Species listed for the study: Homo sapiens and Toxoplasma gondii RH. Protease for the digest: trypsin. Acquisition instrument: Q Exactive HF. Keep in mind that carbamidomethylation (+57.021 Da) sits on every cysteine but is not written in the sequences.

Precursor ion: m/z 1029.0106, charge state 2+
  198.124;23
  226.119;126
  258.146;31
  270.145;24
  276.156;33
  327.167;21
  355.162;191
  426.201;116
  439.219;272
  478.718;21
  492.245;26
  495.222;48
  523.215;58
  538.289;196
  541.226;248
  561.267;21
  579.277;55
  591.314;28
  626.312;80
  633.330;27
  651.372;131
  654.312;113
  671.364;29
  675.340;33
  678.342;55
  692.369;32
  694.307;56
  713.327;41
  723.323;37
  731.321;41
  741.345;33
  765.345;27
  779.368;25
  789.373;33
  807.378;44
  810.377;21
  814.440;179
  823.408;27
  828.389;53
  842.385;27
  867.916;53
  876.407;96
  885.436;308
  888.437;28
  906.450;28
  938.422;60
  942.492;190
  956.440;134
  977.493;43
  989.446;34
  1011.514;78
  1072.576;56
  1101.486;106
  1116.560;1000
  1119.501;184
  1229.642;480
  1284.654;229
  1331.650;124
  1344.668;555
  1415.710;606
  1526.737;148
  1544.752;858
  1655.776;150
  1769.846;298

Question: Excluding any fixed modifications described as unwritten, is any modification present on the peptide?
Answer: The answer is no.

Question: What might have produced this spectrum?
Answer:
1) TSVPQEADLSSGAYLVYEK [0.99]

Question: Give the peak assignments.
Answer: 1116.560: y10 | 1544.752: y14 | 1415.710: y13 | 1344.668: y12 | 1229.642: y11 | 885.436: y16^2 | 439.219: y3 | 541.226: int. PQEAD | 538.289: y4 | 355.162: int. PQE | 942.492: y8 | 814.440: y6 | 1655.776: y15-NH3 | 1526.737: y14-H2O | 651.372: y5 | 226.119: int. PQ | 426.201: int. PQEA | 654.312: int. PQEADL | 1011.514: y9-H2O | 276.156: y2 | 258.146: y2-H2O | 270.145: b3-H2O | 198.124: int. PQ-CO